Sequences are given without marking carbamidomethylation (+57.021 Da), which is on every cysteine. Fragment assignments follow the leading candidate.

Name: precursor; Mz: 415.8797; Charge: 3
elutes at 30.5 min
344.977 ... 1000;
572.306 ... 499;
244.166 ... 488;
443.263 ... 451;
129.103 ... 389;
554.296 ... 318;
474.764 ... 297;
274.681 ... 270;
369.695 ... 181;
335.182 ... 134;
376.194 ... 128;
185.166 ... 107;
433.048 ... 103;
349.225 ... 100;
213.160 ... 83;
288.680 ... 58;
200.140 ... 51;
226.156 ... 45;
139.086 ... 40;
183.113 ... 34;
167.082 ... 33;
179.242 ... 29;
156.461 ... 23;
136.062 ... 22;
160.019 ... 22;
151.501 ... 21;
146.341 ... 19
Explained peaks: 244.166 y2 +PK, 443.263 y4 +AQ, 572.306 y5 +E, 335.182 y6²⁺ +P, 200.140 b2 +AK, 129.103 y1-H2O, 226.156 y2-H2O, 554.296 y5-H2O, 369.695 y7-H3PO4²⁺, 474.764 y9-H3PO4²⁺, 183.113 b2-NH3, 288.680 b6-H3PO4²⁺
Best hit: AKPLS[Phospho]PEAQPK [high]
Mods: phosphorylation on S5
Formula: C52H89N14O19P
Error: +0.5 ppm
Backbone bonds with an ion: 5 of 10
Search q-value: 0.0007
From protein: RNA-binding protein 33 (Rbm33, Q9CXK9)
Protein positions: 812-822
Organism: Mus musculus
Precursor neutral mass: 1244.617 Da
Order not shown by the fragments: A1-K2, P3-S5, A8-Q9, P10-K11

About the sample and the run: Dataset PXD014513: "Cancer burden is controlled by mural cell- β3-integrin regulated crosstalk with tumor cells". Species sampled: Mus musculus. Digested with trypsin. Acquired on Q Exactive Plus.